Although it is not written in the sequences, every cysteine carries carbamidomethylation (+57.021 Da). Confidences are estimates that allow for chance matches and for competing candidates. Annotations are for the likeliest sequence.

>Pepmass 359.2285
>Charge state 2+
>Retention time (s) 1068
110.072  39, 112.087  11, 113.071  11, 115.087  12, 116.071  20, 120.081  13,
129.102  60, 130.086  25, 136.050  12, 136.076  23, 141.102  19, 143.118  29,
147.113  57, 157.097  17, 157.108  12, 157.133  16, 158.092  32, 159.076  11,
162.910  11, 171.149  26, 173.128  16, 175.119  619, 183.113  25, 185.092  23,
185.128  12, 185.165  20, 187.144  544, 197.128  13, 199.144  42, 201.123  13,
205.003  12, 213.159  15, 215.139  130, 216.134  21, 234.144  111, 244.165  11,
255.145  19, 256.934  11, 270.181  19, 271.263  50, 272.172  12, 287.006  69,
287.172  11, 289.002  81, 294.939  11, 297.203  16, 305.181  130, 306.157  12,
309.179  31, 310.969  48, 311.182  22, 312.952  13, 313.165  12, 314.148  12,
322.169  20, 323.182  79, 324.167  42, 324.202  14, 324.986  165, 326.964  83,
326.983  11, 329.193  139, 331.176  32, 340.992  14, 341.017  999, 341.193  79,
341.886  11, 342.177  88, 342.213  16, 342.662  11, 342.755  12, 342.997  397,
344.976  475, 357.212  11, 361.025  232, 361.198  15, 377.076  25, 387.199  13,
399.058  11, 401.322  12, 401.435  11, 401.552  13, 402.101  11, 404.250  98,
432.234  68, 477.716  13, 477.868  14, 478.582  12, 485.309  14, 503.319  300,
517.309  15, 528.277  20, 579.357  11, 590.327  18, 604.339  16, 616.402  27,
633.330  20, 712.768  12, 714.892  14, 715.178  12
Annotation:
147.113 y1 +K
234.144 y2 +S
305.181 y3 +A
404.250 y4 +V
503.319 y5 +V
616.402 y6 +L
215.139 b2 +TL
129.102 y1-18
130.086 y1-17
216.134 y2-18
287.172 y3-18
485.309 y5-18
197.128 b2-18
187.144 a2
270.181 internal-VVA
357.212 internal-VVAS
Sequence: TLVVASK (prob. 99%)
Error: -1.1 ppm | Explained intensity: 25% | Bonds covered: 6 of 6 | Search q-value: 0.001 | From protein: Multidrug resistance-associated abc transporter (A0A0F7SNI4) | Protein positions: 315-321 | Species: Phaffia rhodozyma | Order taken from the database: none

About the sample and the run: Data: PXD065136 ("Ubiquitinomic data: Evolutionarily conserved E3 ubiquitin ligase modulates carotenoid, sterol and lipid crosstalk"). Taxonomy: Phaffia rhodozyma. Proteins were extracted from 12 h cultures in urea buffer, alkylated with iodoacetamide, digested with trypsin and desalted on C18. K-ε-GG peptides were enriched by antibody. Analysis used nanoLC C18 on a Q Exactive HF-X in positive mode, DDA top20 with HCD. Sample details: strain: CBS 6938; genotype: wild type; material: cells; time: 12 h culture; extract: K-ε-GG ubiquitin remnant peptide enrichment. Digestion protease: trypsin. Instrument and fragmentation method: Q Exactive HF-X, HCD.